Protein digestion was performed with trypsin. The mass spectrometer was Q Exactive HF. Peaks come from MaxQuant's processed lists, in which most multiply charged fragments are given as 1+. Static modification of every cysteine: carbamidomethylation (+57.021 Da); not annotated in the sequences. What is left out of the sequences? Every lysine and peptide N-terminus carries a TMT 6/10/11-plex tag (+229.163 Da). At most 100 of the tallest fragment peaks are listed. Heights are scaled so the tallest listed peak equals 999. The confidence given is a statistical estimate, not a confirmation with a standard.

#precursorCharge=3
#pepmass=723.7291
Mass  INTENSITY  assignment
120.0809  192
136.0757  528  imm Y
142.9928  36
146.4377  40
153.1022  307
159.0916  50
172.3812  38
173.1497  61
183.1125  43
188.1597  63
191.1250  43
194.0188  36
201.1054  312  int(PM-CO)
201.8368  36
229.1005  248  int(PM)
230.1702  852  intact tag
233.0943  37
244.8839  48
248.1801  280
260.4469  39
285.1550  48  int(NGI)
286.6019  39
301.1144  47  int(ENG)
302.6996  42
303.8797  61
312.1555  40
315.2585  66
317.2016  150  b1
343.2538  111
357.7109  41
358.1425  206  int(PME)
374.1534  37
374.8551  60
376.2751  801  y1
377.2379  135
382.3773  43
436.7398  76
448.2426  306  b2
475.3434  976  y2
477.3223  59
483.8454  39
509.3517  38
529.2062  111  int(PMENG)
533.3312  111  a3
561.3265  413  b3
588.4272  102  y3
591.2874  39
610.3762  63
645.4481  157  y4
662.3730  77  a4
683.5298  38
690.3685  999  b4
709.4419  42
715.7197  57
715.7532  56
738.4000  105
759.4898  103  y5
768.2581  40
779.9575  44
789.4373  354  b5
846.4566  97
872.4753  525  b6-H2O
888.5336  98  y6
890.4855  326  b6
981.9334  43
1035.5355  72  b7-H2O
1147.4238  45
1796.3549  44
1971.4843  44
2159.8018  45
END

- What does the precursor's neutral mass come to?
  Neutral mass = 3 × (m/z − 1.00728) = 2168.165 Da.

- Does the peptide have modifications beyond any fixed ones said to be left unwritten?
  No.

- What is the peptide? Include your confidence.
  SMLEVTYPMENGIVK (prob. 99%)